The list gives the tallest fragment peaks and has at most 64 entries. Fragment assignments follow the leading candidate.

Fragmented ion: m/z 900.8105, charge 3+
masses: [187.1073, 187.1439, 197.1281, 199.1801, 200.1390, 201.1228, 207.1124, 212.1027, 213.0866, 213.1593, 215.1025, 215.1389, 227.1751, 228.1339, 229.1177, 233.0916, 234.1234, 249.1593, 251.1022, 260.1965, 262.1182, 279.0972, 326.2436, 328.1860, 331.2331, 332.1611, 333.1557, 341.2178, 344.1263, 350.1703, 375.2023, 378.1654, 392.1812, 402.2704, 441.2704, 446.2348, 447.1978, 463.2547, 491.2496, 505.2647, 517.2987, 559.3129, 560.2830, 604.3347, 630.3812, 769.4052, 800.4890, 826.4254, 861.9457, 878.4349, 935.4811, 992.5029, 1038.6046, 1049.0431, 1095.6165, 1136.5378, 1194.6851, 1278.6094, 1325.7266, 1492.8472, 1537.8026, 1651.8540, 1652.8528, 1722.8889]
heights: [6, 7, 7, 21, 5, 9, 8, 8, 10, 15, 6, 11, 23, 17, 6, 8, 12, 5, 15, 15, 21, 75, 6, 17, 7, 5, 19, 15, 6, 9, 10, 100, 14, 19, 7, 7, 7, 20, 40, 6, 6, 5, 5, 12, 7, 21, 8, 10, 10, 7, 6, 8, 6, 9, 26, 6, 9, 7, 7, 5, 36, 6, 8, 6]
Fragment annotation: b3 (378.1654), b2 (279.0972), b4 (491.2496), y15 (1537.8026), y11 (1095.6165), int. II (227.1751), int. II-CO (199.1801), int. NF (262.1182), y15++ (769.4052), a4 (463.2547), int. NFA (333.1557), y4 (402.2704), int. IN (228.1339), int. DVI (328.1860), int. IIN (341.2178), y2 (260.1965), int. VI (213.1593), a2 (251.1022), int. NF-CO (234.1234), b5 (604.3347), y17++ (861.9457), int. INF (375.2023), int. PD (213.0866), y16++ (826.4254), y12 (1194.6851), a3 (350.1703), y20++ (1049.0431), int. LD-CO (201.1228), y19++ (992.5029), y8 (800.4890), int. NP (212.1027), y16 M+1 (1652.8528), int. NFAN (447.1978), y6 (630.3812), y3 (331.2331), y13 (1325.7266), int. DVII (441.2704), y16 (1651.8540), int. LD (229.1177), y18++ (935.4811), int. VII (326.2436), y5 (517.2987), int. PDM (344.1263), int. DV (215.1025), int. DV-CO (187.1073), y17 (1722.8889), int. IN-CO (200.1390)
Ranking: {"YDVIIINFANPDMVGHTGILDAAIK": 0.99}
PTMs: none
Calculated monoisotopic mass: 2699.3993 Da
Share of listed intensity explained: 86%
Bonds covered: 18 of 24
Species: Roseburia intestinalis
Stretches of unproven order: Y1-D2, P11-D12, G15-T17, G18-I19, I24-K25

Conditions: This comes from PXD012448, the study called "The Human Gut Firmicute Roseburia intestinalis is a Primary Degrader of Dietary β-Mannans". The material is from Roseburia intestinalis L1-82. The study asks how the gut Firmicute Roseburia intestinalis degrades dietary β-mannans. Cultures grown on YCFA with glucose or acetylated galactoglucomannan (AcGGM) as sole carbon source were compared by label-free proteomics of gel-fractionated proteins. Recorded for this sample: strain: L1-82; genome: PRJNA30005; medium: YCFA with 0.5% glucose; time: mid-exponential phase. The sample was digested using trypsin. Peptides were fragmented with HCD and the spectra were recorded on Q Exactive.